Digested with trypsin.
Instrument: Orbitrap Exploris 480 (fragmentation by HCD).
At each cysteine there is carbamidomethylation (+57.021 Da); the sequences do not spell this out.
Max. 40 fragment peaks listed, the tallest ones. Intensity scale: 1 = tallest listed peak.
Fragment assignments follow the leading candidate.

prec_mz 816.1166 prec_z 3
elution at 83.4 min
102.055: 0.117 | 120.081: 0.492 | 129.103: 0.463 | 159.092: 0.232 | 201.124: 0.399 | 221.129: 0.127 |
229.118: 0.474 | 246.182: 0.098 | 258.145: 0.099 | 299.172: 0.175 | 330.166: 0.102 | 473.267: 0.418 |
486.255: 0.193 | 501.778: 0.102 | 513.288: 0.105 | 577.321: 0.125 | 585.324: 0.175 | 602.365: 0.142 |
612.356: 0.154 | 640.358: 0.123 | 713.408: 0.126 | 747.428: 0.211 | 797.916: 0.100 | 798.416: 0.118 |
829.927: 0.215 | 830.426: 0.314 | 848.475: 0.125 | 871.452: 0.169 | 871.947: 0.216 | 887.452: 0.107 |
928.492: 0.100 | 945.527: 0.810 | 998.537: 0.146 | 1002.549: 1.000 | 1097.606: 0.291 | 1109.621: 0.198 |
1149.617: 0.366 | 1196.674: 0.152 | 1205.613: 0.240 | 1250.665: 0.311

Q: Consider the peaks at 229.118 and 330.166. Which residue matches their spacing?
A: That is a gap of 101.048, so it matches threonine (T) (residue mass 101.048).

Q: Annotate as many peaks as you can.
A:
| m/z | ion |
|---|---|
| 246.182 | y2 +VK |
| 577.321 | y5 +TTE |
| 747.428 | y7 +GL |
| 848.475 | y8 +T |
| 945.527 | y9 +P |
| 473.267 | y9^2+ |
| 1002.549 | y10 +G |
| 501.778 | y10^2+ |
| 1149.617 | y11 +F |
| 1250.665 | y12 +T |
| 1109.621 | y22^2+ |
| 229.118 | b2 +VE |
| 330.166 | b3 +T |
| 486.255 | b5 +GV |
| 585.324 | b6 +V |
| 998.537 | b10 |
| 1097.606 | b11 +V |
| 1196.674 | b12 +V |
| 129.103 | y1-H2O |
| 928.492 | y9-NH3 |
| 640.358 | b13-H2O^2+ |
| 201.124 | a2 |
| 258.145 | internal TGV |
| 102.055 | immonium E |
| 120.081 | immonium F |

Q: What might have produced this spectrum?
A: VETGVVKPGMVVTFGPTGLTTEVK (0.99)

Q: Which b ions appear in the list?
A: b2, b3, b5, b6, b10, b11 and b12.

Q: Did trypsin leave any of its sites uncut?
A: Zero.

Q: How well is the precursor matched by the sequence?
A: The calculated m/z comes out at 816.1136, for an error of +3.7 ppm.

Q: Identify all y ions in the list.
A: y2, y5, y7, y8, y9, y10, y11, y12 and y22.